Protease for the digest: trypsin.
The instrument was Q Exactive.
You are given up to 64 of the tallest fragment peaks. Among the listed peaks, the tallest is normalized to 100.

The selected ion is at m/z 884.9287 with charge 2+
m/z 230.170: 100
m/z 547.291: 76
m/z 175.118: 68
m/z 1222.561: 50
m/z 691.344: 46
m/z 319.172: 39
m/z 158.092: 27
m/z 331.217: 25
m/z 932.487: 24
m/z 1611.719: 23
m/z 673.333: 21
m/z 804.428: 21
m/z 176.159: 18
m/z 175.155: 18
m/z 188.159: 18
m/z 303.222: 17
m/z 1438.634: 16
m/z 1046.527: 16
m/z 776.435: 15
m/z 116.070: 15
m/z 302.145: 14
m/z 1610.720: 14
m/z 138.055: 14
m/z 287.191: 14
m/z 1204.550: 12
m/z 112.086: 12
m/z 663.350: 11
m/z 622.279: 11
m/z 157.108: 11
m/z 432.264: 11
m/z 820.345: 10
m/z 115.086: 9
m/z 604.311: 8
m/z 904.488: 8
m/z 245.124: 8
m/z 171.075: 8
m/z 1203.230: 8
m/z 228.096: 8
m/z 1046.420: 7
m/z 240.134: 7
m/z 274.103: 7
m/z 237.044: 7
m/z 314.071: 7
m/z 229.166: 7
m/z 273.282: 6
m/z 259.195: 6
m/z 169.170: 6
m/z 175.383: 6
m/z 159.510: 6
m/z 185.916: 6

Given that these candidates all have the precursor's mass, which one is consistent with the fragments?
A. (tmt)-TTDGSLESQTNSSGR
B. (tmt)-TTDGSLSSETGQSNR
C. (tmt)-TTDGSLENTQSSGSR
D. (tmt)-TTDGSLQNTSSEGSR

Answer: D
The b and y ion matches total 10 for A, 9 for B, 10 for C and 13 for D.

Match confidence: 0.99
Peaks accounted for: y1 (175.118) | y3 (319.172) | y6 (622.279) | y12 (1222.561) | y14 (1438.634) | b1 (331.217) | b2 (432.264) | b3 (547.291) | b4 (604.311) | b5 (691.344) | b6 (804.428) | b7 (932.487) | b8 (1046.527) | y1-H2O (157.108) | y1-NH3 (158.092) | y2-NH3 (245.124) | y3-NH3 (302.145) | y8-NH3 (820.345) | y12-H2O (1204.550) | b5-H2O (673.333) | a1 (303.222) | a5 (663.350) | a6 (776.435) | a7 (904.488) | internal TDG (274.103) | Imm-R-NH3 (112.086) | whole tag (230.170)